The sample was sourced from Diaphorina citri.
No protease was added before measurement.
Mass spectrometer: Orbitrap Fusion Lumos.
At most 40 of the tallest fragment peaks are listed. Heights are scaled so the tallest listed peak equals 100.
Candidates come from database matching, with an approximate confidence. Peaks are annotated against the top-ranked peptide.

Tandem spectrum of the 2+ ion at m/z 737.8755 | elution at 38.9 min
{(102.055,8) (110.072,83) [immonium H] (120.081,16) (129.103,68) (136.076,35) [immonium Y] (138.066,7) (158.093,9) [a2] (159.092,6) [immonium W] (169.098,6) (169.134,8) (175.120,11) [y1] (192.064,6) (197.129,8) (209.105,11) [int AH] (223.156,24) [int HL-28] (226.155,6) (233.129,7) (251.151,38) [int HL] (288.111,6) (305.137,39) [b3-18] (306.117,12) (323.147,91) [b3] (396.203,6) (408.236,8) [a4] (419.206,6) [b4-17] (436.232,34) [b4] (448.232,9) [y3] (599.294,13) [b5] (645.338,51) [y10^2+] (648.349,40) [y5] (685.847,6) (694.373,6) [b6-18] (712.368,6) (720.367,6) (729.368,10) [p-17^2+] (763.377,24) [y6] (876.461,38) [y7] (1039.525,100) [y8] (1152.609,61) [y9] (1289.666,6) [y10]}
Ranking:
- NAHLYLDSISWR, probability 99%
Chemical formula: C67H99N19O19 | Error: -0.0 ppm | Matched intensity: 81% | Cleavages seen: 8 of 11 | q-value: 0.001 | Protein match: Uncharacterized protein LOC113469268 (LOC113469268, A0A3Q0J7F0) | Species: Diaphorina citri | Measured neutral mass: 1473.736 Da